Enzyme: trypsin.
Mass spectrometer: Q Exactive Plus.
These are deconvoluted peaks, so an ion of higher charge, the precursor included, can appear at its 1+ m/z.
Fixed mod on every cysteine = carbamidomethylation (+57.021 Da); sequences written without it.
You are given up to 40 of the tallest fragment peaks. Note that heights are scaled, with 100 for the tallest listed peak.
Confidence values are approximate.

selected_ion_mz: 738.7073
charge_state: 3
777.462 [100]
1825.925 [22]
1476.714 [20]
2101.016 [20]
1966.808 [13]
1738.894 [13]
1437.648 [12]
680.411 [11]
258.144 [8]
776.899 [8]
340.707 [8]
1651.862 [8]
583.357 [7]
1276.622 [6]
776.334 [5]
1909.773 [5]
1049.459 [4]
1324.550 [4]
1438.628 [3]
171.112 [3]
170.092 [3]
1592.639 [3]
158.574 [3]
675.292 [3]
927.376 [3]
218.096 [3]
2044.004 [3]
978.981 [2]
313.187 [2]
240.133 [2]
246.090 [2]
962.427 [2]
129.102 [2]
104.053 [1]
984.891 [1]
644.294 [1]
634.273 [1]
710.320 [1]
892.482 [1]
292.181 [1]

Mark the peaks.
583.357: y5 | 292.181: y5 2+ | 680.411: y6 +P | 340.707: y6 2+ | 777.462: y7 +P | 892.482: y8 +D | 776.899: y14 2+ | 1651.862: y15 +V | 1738.894: y16 +S | 1825.925: y17 +S | 978.981: y18 2+ +M | 2044.004: y19 +S | 2101.016: y20 +G | 171.112: b2 +IG | 258.144: b3 +S | 1437.648: b14 | 240.133: b3-H2O | 710.320: b14-H2O 2+ | 104.053: M immonium

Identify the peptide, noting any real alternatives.
IGSMSSVTSNKETDPPPPLTR (confidence 99%)

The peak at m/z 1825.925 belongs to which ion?
The peak at m/z 1825.925 is assigned to y17, which represents the last 17 residues (SSVTSNKETDPPPPLTR), charge 1+.

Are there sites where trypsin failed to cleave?
Yes: after K11 (1 in all).

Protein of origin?
Protein ITPRID2 (ITPRID2, P28290), residues 268 to 288.

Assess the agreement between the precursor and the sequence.
Calc. m/z 738.7072, error +0.1 ppm.